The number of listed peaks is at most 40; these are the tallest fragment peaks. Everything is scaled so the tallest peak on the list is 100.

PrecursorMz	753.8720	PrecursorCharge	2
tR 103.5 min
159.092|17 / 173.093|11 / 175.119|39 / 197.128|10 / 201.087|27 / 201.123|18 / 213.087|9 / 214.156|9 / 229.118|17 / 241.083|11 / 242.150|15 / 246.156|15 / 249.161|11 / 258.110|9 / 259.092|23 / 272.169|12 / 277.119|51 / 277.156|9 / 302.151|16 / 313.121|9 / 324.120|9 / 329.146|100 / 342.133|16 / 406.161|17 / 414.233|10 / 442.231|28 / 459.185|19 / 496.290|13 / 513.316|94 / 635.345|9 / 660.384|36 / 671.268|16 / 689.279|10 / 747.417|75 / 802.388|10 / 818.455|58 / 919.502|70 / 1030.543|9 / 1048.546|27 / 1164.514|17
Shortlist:
* (-17.03)-QAFEETASFPGLAR 90%
Molecular formula: C68H99N17O22
Theoretical neutral mass: 1505.7151 Da
Bonds covered: 8 of 13
Organism: Bombyx mori
Observed mass: 1505.729 Da
Peak assignments: 513.316 (y5), 747.417 (y7), 919.502 (y9), 818.455 (y8), 277.119 (int FE), 175.119 (y1), 660.384 (y6), 1048.546 (y10), 259.092 (int EE), 459.185 (b4), 406.161 (int FEE), 671.268 (b6-18), 302.151 (a3), 242.150 (int GLA), 246.156 (y2), 496.290 (y5-17), 241.083 (int EE-18), 173.093 (int TA), 689.279 (b6), 313.121 (b3-17), 1030.543 (y10-18)

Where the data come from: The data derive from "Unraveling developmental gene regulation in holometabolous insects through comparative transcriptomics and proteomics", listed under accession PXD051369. Sample from Bombyx mori. Recorded for this sample: material: whole animal; time: egg, freshly laid (white); stage: egg. Cleaved with trypsin. Tandem mass spectra were obtained on Orbitrap Exploris 480 by means of HCD fragmentation.